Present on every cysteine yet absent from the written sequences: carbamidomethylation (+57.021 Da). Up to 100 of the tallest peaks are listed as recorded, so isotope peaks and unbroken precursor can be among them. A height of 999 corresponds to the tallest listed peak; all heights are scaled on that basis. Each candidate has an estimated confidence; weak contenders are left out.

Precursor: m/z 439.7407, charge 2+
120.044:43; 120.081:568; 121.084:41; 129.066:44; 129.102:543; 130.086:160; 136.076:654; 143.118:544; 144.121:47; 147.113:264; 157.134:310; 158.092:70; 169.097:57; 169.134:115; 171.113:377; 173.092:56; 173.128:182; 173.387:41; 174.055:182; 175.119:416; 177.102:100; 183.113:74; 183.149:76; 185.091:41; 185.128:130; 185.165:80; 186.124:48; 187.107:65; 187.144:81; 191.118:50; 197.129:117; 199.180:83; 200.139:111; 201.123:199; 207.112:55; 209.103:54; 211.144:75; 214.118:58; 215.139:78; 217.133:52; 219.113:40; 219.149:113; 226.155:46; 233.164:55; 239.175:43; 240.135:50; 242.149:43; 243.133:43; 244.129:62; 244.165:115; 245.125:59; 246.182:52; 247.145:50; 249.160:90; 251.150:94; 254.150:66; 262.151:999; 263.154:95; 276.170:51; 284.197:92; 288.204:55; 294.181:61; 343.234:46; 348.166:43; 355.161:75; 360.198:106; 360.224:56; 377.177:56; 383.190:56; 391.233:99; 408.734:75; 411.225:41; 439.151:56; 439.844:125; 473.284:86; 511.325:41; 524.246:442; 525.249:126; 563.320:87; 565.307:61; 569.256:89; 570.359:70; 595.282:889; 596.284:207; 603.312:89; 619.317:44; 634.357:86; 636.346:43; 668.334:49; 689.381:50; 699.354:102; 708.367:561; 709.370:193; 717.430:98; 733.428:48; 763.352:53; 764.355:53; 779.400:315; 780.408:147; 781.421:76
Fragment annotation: y1 175.119, y2 262.151, y3 377.177, y4 524.246, y5 595.282, y6 708.367, y7 779.400, b2 171.113, b3 284.197, y1-NH3 158.092, y2-NH3 245.125, a2 143.118, int(AI-CO) 157.134, int(AI) 185.128, int(AF-CO) 191.118, int(AF) 219.113, immonium F 120.081, immonium F iso1 121.084, a2 iso1 144.121, y2 iso1 263.154, y4 iso1 525.249, y5 iso1 596.284, y6 iso1 709.370, y7 iso1 780.408
Best match: VAIAFDSR
ID confidence: firm
Mods: none; Formula: C39H63N11O12; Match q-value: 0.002; Neutral mass: 877.467 Da; Order taken from the database: none

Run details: Experimental condition: organism: human gut microbiota; material: fecal microbes (stool). Peptides were produced with trypsin as the protease. For these measurements the instrument was Orbitrap Fusion and fragmentation was done by HCD.